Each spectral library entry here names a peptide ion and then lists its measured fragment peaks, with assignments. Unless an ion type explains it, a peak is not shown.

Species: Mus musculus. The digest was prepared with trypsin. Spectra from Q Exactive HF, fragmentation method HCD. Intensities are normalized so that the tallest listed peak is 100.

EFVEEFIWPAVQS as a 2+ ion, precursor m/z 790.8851
120.081	46	immonium F
141.102	23	internal PA-CO
159.092	31	immonium W
169.097	66	internal PA
201.123	11	internal VE-CO
216.098	100	y2-H2O+
217.082	71	y2-NH3+
228.134	32	internal VQ
229.118	37	internal VE
234.108	45	y2+
249.123	30	a2+
268.165	46	internal PAV
277.118	35	b2+
333.178	11	y3+
355.176	21	internal WPA
376.186	16	b3+
388.149	11	internal EEF-H2O
396.223	32	internal PAVQ
406.160	22	internal EEF
454.243	13	internal WPAV
487.217	10	b4-H2O+
501.269	53	y5+
505.229	14	b4+
634.272	10	b5+
687.347	21	y6+
781.340	13	b6+
Conf.: high

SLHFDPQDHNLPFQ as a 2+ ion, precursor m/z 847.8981
120.081	40	immonium F
130.050	29	y1-NH3+
147.076	58	y1+
173.129	19	a2+
201.123	13	b2+
217.134	74	internal PF-CO
245.129	70	internal PF
285.135	22	internal HF
294.145	48	y2+
320.171	44	b3-H2O+
338.182	98	b3+
391.198	100	y3+
400.161	36	internal HFD
485.251	14	b4+
504.282	14	y4+
539.242	16	b9++
592.248	30	internal PQDHN
596.263	42	b10++
600.277	49	b5+
652.801	12	b11++
705.332	44	internal PQDHNL
1095.523	20	y9+
1191.516	23	b10+
1304.604	19	b11+
Conf.: high